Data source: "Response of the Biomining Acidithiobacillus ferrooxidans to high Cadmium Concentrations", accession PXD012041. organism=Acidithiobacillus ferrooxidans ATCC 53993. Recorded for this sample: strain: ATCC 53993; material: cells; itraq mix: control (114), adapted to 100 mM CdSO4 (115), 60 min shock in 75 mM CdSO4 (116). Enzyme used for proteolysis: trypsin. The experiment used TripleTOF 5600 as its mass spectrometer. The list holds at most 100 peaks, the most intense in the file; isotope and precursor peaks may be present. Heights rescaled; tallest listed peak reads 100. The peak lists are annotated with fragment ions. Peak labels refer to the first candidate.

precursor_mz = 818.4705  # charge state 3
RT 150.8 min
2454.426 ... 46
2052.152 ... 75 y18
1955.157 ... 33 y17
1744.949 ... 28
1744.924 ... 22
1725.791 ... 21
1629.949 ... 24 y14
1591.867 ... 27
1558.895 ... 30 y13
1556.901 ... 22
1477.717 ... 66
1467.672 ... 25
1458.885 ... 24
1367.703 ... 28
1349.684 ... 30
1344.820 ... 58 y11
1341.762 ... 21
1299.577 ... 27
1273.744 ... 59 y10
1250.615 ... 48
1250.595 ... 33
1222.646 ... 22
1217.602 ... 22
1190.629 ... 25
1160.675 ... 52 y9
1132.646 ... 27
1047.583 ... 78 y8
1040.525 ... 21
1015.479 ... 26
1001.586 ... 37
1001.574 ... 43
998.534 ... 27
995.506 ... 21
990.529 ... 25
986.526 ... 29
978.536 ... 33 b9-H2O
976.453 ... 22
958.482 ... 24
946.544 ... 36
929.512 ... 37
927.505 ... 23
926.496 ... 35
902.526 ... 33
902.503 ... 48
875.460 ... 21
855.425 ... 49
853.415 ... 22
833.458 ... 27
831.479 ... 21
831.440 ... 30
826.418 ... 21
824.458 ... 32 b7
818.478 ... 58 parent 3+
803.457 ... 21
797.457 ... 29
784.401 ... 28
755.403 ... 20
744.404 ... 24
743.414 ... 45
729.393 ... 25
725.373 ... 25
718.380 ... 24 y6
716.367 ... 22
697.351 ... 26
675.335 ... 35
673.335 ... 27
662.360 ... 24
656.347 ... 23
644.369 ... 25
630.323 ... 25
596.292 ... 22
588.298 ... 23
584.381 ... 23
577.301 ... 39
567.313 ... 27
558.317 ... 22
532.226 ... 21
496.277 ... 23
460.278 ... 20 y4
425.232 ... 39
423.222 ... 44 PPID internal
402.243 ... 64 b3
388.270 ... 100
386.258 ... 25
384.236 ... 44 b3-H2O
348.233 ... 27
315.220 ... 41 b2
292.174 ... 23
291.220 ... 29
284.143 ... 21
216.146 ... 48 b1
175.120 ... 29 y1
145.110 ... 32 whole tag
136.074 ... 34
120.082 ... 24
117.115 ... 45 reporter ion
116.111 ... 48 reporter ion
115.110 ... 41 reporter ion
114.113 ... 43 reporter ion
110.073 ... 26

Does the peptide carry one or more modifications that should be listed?
Yes. Reportable: an iTRAQ 4-plex tag on the N-terminus and an iTRAQ 4-plex tag on K15.

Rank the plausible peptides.
(itraq4)-AVSPPIDATLALLGK(itraq4)EETLAR
P(correct): 99%
Lower-ranked matches: none in contention

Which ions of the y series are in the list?
y1, y4, y6, y8, y9, y10, y11, y13, y14, y17 and y18.